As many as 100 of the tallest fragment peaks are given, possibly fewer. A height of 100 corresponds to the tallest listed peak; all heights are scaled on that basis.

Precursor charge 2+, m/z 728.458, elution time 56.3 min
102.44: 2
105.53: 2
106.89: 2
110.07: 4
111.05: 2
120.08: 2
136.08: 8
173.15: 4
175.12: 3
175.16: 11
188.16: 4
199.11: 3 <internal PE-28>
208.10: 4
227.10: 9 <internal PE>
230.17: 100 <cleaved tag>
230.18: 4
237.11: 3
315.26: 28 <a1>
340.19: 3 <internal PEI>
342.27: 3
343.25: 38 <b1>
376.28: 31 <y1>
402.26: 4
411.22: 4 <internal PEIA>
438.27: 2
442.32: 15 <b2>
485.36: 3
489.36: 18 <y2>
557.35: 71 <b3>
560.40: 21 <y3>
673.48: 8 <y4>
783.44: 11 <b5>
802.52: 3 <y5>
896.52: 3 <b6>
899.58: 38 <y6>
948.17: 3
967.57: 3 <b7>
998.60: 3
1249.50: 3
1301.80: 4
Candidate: (+229.16)-IVDPEIALK(+229.16)
Estimated probability: 0.99
Could also be: n/a
Modifications: a TMT 6/10/11-plex tag on the N-terminus and a TMT 6/10/11-plex tag on K9
Calculated monoisotopic mass: 1454.9114 Da
Intensity explained: 84%
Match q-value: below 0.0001
From protein: Cleavage stimulation factor subunit 2 isoform X1 (cstf2, A0A0R4I9I2)
Position in protein: 189-197
Protein's organism: Danio rerio
Order taken from the database: none

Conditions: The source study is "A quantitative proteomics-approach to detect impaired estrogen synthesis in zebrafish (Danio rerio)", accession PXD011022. The material is from Danio rerio. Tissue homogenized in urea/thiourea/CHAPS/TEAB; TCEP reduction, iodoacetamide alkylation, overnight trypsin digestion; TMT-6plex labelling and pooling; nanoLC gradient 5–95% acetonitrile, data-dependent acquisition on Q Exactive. Experimental condition: material: testis; time: 21 days exposure. Digestion: trypsin. Note that the instrument was Q Exactive.